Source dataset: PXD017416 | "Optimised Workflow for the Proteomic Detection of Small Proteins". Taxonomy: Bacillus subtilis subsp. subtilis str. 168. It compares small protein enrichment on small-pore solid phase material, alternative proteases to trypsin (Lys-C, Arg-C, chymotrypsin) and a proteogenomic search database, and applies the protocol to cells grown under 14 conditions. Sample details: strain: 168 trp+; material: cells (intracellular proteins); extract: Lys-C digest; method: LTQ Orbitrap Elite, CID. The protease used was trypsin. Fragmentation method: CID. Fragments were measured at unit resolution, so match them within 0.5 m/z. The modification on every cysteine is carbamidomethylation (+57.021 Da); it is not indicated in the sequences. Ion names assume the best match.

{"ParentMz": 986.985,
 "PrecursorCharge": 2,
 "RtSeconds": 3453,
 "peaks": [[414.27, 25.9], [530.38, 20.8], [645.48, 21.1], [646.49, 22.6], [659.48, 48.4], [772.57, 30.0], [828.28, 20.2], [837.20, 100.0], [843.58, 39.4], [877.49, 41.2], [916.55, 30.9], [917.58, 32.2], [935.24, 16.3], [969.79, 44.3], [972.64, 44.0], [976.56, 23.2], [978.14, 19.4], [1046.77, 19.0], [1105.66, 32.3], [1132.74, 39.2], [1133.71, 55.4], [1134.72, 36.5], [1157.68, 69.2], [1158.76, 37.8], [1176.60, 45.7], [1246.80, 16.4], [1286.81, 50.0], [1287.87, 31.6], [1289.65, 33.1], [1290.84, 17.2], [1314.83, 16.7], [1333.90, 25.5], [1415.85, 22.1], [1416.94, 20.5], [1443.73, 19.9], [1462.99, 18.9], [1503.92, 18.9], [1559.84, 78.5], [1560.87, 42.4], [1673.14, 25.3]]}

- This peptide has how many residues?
  17 amino acid residues.

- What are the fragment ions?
  y4 (530.38), y5 +E (659.48), y6 +L (772.57), y7 +A (843.58), y8 +E (972.64), y10 +GQ (1157.68), y11 +E (1286.81), y12 +E (1415.85), y14 +GS (1559.84), y15 2+ +L (837.20), b3 +NWL (414.27), b12 (1314.83), b13 +E (1443.73), y15-H2O 2+ (828.28), precursor-H2O 2+ (978.14), y10 isotope (1158.76), y11 isotope (1287.87), y12 isotope (1416.94), y14 isotope (1560.87)

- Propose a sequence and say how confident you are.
  * NWLGSEEGQEALEELLR (99%)

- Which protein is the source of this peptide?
  Post-transcriptional regulator ComN (comN, O32049), residues 82 to 98.

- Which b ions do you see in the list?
  b3, b12 and b13.